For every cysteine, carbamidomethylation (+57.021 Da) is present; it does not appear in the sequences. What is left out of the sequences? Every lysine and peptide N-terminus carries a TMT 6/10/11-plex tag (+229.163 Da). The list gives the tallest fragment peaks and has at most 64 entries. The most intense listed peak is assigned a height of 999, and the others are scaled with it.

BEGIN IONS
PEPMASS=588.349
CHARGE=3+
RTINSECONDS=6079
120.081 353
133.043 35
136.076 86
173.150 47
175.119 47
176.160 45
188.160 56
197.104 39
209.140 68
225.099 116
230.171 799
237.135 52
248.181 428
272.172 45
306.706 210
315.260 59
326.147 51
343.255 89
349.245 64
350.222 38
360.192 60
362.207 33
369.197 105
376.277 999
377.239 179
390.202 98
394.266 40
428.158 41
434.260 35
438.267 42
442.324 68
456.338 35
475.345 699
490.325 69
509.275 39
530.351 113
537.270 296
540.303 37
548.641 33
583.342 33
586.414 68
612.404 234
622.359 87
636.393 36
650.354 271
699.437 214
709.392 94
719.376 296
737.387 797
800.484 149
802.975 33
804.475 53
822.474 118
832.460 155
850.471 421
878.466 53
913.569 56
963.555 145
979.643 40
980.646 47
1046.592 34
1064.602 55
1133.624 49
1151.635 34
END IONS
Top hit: FCLSILTSHVK 0.99
Mods: only the fixed ones
Calculated mass: 1762.0217 Da
Matched intensity: 78%
Cleavages seen: 10 of 10
Species: Mus musculus
Measured neutral mass: 1762.025 Da
Stretches of unproven order: none
Peak identities:
120.081  immonium F
133.043  immonium C(cam)
197.104  internal-SH-CO
209.140  internal-HV-CO
225.099  internal-SH
230.171  whole tag
237.135  internal-HV
306.706  y3²⁺
326.147  internal-TSH
349.245  a1
350.222  y4²⁺
376.277  y1
377.239  b1
475.345  y2
509.275  a2
537.270  b2
612.404  y3
622.359  a3
650.354  b3
699.437  y4
709.392  a4
719.376  b4-H2O
737.387  b4
800.484  y5
822.474  a5
832.460  b5-H2O
850.471  b5
913.569  y6
963.555  b6
1046.592  b7-H2O
1064.602  b7
1133.624  b8-H2O
1151.635  b8

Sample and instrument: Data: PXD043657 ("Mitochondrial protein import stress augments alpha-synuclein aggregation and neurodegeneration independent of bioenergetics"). Taxon: Mus musculus. Sample details: material: spinal cord, Triton X-100 insoluble fraction; extract: 0.5% Triton X-100 insoluble fraction. Proteolysis: trypsin. The spectra were recorded on Orbitrap Fusion Lumos.